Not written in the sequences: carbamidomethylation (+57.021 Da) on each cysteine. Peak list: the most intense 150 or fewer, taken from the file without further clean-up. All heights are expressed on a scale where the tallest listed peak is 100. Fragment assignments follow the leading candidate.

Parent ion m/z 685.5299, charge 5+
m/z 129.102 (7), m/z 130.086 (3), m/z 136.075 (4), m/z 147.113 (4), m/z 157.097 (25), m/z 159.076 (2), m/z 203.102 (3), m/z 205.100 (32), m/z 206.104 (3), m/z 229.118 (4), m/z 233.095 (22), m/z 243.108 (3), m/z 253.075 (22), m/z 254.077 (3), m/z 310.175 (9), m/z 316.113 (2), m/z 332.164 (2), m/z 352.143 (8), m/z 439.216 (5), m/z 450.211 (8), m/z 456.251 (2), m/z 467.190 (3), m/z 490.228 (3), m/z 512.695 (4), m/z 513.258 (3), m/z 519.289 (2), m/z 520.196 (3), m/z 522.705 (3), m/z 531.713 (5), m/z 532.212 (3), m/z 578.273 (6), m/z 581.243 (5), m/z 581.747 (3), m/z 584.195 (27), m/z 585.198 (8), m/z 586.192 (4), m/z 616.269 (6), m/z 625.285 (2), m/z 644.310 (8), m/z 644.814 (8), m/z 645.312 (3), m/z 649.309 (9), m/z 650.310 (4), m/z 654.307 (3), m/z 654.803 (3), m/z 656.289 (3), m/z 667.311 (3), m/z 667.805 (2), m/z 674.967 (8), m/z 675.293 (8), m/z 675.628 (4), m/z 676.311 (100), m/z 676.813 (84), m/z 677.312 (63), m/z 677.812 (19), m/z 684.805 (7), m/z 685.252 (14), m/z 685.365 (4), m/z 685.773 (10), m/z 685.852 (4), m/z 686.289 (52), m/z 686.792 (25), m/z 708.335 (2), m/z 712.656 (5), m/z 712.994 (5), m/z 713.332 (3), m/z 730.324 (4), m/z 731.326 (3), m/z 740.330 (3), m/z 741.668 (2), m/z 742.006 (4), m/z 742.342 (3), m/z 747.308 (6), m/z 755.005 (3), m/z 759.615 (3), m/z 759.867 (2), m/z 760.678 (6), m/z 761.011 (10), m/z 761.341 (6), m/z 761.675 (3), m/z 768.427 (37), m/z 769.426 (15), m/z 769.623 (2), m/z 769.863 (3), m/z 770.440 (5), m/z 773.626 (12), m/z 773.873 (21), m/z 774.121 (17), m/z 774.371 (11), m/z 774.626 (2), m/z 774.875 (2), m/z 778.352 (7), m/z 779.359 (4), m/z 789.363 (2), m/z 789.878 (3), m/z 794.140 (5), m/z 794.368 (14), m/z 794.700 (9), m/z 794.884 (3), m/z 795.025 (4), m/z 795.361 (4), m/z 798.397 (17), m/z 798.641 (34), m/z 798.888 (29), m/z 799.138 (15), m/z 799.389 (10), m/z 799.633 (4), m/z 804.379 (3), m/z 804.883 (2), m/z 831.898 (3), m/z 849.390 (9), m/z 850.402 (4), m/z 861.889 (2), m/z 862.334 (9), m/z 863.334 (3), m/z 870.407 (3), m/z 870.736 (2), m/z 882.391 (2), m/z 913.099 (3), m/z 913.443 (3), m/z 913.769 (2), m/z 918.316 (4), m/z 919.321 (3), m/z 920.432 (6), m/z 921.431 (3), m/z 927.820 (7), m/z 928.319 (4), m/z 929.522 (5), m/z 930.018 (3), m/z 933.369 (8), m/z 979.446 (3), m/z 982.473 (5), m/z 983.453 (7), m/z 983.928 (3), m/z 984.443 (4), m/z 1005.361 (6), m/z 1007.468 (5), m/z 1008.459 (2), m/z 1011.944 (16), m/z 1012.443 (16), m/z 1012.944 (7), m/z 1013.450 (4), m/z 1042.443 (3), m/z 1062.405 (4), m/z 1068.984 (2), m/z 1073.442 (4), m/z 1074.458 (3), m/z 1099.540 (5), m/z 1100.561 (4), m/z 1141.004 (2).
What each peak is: 450.211 = y4, 578.273 = y5, 649.309 = y6, 778.352 = y7, 849.390 = y8, 920.432 = y9, 1007.468 = y10, 654.307 = y13(2+), 740.330 = y15(2+), 804.379 = y16(2+), 861.889 = y17(2+), 1011.944 = y21(2+), 674.967 = y21(3+), 712.656 = y22(3+), 741.668 = y23(3+), 760.678 = y24(3+), 794.368 = y25(3+), 233.095 = b2, 332.164 = b3, 205.100 = a2, 243.108 = internal GGQ, 206.104 = a2+i, 650.310 = y6+i, 654.803 = y13(2+)+i, 712.994 = y22(3+)+i, 713.332 = y22(3+)+2i, 742.006 = y23(3+)+i, 742.342 = y23(3+)+2i, 761.011 = y24(3+)+i, 761.341 = y24(3+)+2i, 761.675 = y24(3+)+3i, 779.359 = y7+i, 794.700 = y25(3+)+i, 804.883 = y16(2+)+i, 921.431 = y9+i, 1012.443 = y21(2+)+i, 1012.944 = y21(2+)+2i, 1013.450 = y21(2+)+3i
Assignment: TMVGGQLKNLTGSLGGGEDKGDGDKSAAEAQGMSR as its M+1 isotope (prob. 80%)
Neutral mass: 3422.613 Da (M+1 peak)

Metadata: Organism(s): Homo sapiens. Digest: trypsin. Precursor fragmentation: HCD.